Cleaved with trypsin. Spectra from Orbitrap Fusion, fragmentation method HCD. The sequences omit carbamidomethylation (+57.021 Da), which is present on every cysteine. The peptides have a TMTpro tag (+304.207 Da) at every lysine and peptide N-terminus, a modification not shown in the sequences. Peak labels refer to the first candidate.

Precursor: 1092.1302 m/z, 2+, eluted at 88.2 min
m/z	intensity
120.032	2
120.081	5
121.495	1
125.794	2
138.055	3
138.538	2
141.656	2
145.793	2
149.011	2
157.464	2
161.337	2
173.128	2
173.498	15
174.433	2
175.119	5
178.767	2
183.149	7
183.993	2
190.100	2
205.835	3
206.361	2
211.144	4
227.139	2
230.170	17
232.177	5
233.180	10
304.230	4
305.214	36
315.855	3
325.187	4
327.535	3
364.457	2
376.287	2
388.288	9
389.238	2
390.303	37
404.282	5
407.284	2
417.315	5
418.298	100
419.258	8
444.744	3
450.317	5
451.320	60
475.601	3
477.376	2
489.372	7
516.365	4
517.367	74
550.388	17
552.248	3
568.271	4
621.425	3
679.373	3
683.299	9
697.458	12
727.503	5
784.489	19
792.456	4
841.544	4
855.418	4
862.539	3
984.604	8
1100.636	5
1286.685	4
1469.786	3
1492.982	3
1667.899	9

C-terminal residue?
Lysine, symbol K.

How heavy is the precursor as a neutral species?
In daltons, 2182.246, from (m/z − 1.00728) × 2.

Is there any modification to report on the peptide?
No modification to report.

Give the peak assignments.
120.081 F immonium | 183.149 int(PL-CO) | 211.144 int(PL) | 305.214 intact tag | 325.187 int(PLN) | 390.303 a1+ | 418.298 b1+ | 451.320 y1+ | 489.372 a2+ | 517.367 b2+ | 550.388 y2+ | 568.271 int(PLNNE) | 683.299 int(PLNNED) | 697.458 y3+ | 727.503 b4+ | 784.489 y4+ | 841.544 b5+ | 984.604 y6+ | 1286.685 b9+ | 1469.786 b11-NH3+

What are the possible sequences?
IVPLNNEDSLSFVK [99%]

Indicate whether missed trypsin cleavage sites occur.
No, none.

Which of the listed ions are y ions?
y1, y2, y3, y4 and y6.

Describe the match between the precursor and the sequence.
With a calculated m/z of 1092.1320, the error comes to -1.7 ppm.